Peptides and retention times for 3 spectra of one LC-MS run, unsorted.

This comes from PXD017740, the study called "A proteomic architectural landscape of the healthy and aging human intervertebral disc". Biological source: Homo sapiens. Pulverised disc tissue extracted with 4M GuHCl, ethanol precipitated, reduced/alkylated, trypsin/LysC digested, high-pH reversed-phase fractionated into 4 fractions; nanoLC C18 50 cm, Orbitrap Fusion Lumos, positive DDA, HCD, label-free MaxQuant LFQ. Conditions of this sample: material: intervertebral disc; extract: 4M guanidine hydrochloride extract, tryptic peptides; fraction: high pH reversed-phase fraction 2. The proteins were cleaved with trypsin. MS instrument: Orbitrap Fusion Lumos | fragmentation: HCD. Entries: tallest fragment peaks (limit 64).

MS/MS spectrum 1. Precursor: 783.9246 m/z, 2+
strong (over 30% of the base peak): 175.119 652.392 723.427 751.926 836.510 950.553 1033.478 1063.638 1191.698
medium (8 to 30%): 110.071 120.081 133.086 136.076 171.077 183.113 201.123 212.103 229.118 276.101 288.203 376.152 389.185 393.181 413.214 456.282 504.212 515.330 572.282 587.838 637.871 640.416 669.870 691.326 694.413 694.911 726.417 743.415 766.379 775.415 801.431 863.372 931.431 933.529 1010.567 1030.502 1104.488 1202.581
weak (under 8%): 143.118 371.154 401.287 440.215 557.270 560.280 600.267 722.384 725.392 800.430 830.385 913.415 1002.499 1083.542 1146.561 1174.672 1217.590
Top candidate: N(+0.98)LM(+15.99)QLNLAHNILR (prob. 99%)
Identified fragments:
m/z 950.553: y8
m/z 723.427: y6
m/z 1063.638: y9
m/z 652.392: y5
m/z 1191.698: y10
m/z 175.119: y1
m/z 751.926: precursor-CH4SO²⁺
m/z 836.510: y7
m/z 229.118: b2
m/z 376.152: b3
m/z 515.330: y4
m/z 637.871: y11-CH4SO²⁺
m/z 201.123: a2
m/z 669.870: y11²⁺
m/z 276.101: internal-M(+15.99)Q
m/z 504.212: b4
m/z 288.203: y2
m/z 775.415: precursor-NH3²⁺
m/z 389.185: internal-LM(+15.99)Q
m/z 110.071: imm H
m/z 694.911: y12-CH4SO²⁺+i
m/z 694.413: y12-CH4SO²⁺
m/z 933.529: y8-NH3
m/z 587.838: y10-NH3²⁺
m/z 726.417: y12²⁺
m/z 401.287: y3
m/z 1174.672: y10-NH3
m/z 440.215: b4-CH4SO
m/z 600.267: b5-NH3
Retention time: 111.8 min

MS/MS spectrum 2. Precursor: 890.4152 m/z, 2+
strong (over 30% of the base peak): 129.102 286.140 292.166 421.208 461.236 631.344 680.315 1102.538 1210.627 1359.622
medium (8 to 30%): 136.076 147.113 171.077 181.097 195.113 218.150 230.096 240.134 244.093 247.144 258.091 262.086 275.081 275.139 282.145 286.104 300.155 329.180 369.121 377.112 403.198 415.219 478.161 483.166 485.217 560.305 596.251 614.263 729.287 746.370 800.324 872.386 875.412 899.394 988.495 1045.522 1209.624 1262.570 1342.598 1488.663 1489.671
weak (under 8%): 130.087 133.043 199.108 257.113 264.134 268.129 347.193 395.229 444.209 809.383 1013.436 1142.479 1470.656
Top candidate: YKEPC(+57.02)GGLEDAVNEAK (prob. 99%)
Identified fragments:
m/z 421.208: b3
m/z 1359.622: y13
m/z 129.102: y1-H2O
m/z 292.166: b2
m/z 286.140: internal-DAV
m/z 680.315: y13²⁺
m/z 461.236: y4
m/z 1102.538: y11
m/z 631.344: y6
m/z 218.150: y2
m/z 282.145: internal-GLE-H2O
m/z 875.412: y8
m/z 746.370: y7
m/z 403.198: b3-H2O
m/z 258.091: internal-PC(+57.02)
m/z 1262.570: y12
m/z 614.263: internal-PC(+57.02)GGLE
m/z 1045.522: y10
m/z 300.155: internal-GLE
m/z 136.076: imm Y
m/z 560.305: y5
m/z 147.113: y1
m/z 244.093: internal-NE
m/z 1342.598: y13-NH3
m/z 230.096: internal-PC(+57.02)-CO
m/z 1489.671: y14+i
m/z 485.217: internal-PC(+57.02)GGL
m/z 275.081: internal-C(+57.02)GG
m/z 329.180: y3-H2O
m/z 1488.663: y14
m/z 988.495: y9
m/z 275.139: b2-NH3
m/z 130.087: y1-NH3
m/z 444.209: y4-NH3
m/z 347.193: y3
m/z 1470.656: y14-H2O
m/z 133.043: imm C(cam)
Retention time: 50.2 min

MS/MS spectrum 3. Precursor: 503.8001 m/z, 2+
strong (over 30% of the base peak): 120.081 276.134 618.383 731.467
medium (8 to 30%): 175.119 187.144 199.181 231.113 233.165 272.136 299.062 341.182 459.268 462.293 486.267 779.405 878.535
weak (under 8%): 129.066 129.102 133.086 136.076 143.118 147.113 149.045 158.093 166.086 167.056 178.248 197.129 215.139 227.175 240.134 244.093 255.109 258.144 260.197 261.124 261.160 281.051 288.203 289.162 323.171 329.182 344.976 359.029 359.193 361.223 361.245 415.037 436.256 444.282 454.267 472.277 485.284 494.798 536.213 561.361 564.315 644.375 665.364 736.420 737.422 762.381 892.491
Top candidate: GAFLGVTTLK (prob. 99%)
Identified fragments:
m/z 618.383: y6
m/z 120.081: imm F
m/z 731.467: y7
m/z 276.134: b3
m/z 233.165: internal-FL-CO
m/z 462.293: y4
m/z 187.144: internal-TL-CO
m/z 878.535: y8
m/z 361.245: y3
m/z 561.361: y5
m/z 260.197: y2
m/z 215.139: internal-TL
m/z 147.113: y1
m/z 129.102: y1-H2O
m/z 261.160: internal-FL
m/z 129.066: b2
m/z 444.282: y4-H2O
m/z 240.134: internal-GVT-H2O
m/z 197.129: internal-TL-H2O
m/z 258.144: internal-GVT
m/z 494.798: precursor-H2O²⁺
m/z 359.193: internal-GVTT
Retention time: 86.4 min